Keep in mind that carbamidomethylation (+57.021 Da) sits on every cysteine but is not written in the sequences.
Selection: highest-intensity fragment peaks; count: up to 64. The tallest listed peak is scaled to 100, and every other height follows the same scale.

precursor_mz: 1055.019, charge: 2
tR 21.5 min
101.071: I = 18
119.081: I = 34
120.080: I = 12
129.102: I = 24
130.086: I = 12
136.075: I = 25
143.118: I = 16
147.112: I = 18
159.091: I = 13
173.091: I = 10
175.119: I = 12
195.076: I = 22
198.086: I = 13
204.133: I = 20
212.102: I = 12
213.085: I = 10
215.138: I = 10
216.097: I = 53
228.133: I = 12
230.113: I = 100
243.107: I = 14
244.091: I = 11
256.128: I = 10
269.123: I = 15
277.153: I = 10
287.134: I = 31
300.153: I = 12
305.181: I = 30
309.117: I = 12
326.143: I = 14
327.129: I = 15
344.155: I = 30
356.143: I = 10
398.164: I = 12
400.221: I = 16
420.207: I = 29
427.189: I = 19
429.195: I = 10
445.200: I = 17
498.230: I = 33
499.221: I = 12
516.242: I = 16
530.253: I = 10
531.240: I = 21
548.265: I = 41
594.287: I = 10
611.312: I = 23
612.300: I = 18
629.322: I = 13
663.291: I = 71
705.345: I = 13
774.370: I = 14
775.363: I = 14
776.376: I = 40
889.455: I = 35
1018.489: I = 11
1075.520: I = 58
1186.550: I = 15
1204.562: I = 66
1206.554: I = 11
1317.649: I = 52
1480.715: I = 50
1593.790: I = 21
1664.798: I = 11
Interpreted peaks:
- y1, 147.112
- y2, 204.133
- y3, 305.181
- y4, 420.207
- y5, 548.265
- y6, 663.291
- y7, 776.376
- y8, 889.455
- y10, 1075.520
- y11, 1204.562
- y12, 1317.649
- y13, 1480.715
- y14, 1593.790
- b2, 230.113
- b3, 344.155
- b4, 445.200
- b5, 516.242
- b6, 629.322
- y1-H2O, 129.102
- y1-NH3, 130.086
- y5-H2O, 530.253
- y5-NH3, 531.240
- y11-H2O, 1186.550
- b2-H2O, 212.102
- b2-NH3, 213.085
- b3-H2O, 326.143
- b3-NH3, 327.129
- b4-H2O, 427.189
- b5-H2O, 498.230
- b6-H2O, 611.312
- b6-NH3, 612.300
- b7-H2O, 774.370
- b7-NH3, 775.363
- int(TA), 173.091
- int(NT-H2O), 198.086
- int(NT), 216.097
- int(QN), 243.107
- int(DQ), 244.091
- int(NTA-H2O), 269.123
- int(LY), 277.153
- int(NTA), 287.134
- int(IEG), 300.153
- int(IEGE), 429.195
- immonium Q, 101.071
- immonium Y, 136.075
Best hit: TQNTALYIEGELIDQDTGK, near certain
Modifications: none
Calculated monoisotopic mass: 2108.0273 Da
Intensity explained: 82%
Stretches of unproven order: T1-Q2, G10-E11

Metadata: Digested with trypsin. MS/MS on Q Exactive HF, fragmentation by HCD.